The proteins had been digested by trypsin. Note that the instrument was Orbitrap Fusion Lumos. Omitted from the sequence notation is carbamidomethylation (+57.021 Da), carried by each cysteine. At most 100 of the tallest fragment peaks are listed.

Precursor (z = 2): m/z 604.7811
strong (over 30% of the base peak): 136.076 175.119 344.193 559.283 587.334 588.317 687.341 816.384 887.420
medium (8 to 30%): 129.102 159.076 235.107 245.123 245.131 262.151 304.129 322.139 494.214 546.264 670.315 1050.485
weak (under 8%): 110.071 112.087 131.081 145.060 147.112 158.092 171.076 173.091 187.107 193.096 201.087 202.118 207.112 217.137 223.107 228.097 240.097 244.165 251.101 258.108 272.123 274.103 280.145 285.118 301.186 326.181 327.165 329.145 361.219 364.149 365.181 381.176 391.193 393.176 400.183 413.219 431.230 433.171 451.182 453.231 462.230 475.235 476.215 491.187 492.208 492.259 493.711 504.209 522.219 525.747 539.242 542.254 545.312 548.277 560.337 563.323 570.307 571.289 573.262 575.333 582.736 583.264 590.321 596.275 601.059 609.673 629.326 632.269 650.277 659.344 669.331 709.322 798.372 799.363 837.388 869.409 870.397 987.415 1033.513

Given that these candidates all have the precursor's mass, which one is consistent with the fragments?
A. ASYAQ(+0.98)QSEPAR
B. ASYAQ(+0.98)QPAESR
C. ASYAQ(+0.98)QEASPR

Choose B, ASYAQ(+0.98)QPAESR. b and y ion matches: 13 for A, 16 for B and 13 for C.

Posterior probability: 0.99
Peak identities: y1 175.119 | y2 262.151 | y3 391.193 | y4 462.230 | y5 559.283 | y5 2+ 280.145 | y6 687.341 | y7 816.384 | y8 887.420 | y9 1050.485 | y9 2+ 525.747 | b2 159.076 | b3 322.139 | b4 393.176 | b5 522.219 | b6 650.277 | y1-NH3 158.092 | y2-NH3 245.123 | y5-NH3 542.254 | y6-H2O 669.331 | y6-NH3 670.315 | y7-H2O 798.372 | y7-NH3 799.363 | y7-NH3 2+ 400.183 | y8-H2O 869.409 | y8-NH3 870.397 | b3-H2O 304.129 | b5-H2O 504.209 | b6-H2O 632.269 | a2 131.081 | a4 365.181 | internal AQ(+0.98)-CO 173.091 | internal AQ(+0.98) 201.087 | internal YA-CO 207.112 | internal SY-CO 223.107 | internal YA 235.107 | internal SY 251.101 | internal Q(+0.98)Q 258.108 | internal AQ(+0.98)Q 329.145 | internal YAQ(+0.98) 364.149 | internal SYAQ(+0.98) 451.182 | internal YAQ(+0.98)Q 492.208 | imm R-NH3 112.087 | imm Y 136.076